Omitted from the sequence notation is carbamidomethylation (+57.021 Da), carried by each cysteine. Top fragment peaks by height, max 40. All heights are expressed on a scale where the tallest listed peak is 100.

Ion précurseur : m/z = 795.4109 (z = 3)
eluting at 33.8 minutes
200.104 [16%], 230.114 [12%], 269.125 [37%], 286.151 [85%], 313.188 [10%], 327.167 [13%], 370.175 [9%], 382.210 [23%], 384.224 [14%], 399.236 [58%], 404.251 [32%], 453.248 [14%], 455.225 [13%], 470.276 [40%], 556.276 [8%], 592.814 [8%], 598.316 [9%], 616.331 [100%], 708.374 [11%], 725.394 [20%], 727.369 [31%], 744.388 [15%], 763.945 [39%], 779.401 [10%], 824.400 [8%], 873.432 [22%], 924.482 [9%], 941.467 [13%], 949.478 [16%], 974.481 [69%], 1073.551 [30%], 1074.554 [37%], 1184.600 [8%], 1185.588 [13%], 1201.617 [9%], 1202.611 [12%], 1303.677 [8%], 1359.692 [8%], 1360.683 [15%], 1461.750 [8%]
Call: NK[Carbamyl]LAPSAAQTGTQVTEQPDGSLK
Confidence in the match: leaning, 80%
Runners-up: [Carbamyl]-NKLAPSAAQTGTQVTEQPDGSLK - doubtful, 10%
These differ only in where the modification sits.
Observed mass: 2383.211 Da
Matched peaks for the leading candidate: 616.331 -> y6+, 286.151 -> b2+, 974.481 -> y9+, 399.236 -> b3+, 470.276 -> b4+, 269.125 -> b2-NH3+, 1074.554 -> y10+ isotope, 404.251 -> y4+, 727.369 -> y7-NH3+, 1073.551 -> y10+, 382.210 -> b3-NH3+, 873.432 -> y8+, 725.394 -> b7+, 200.104 -> AQ internal, 744.388 -> y7+, 453.248 -> b4-NH3+, 327.167 -> APSA internal, 455.225 -> PSAAQ internal, 230.114 -> QT internal, 1202.611 -> y11+ isotope, 708.374 -> b7-NH3+, 779.401 -> b8-NH3+, 1201.617 -> y11+, 598.316 -> y6-H2O+, 556.276 -> PSAAQT internal

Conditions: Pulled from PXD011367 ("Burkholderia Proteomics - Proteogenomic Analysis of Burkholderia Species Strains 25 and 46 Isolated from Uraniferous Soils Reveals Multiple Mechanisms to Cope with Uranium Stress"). The sample under study is from Burkholderia sp. H5.7(2011). Proteins were cut into peptides with trypsin. The spectra were recorded on Q Exactive.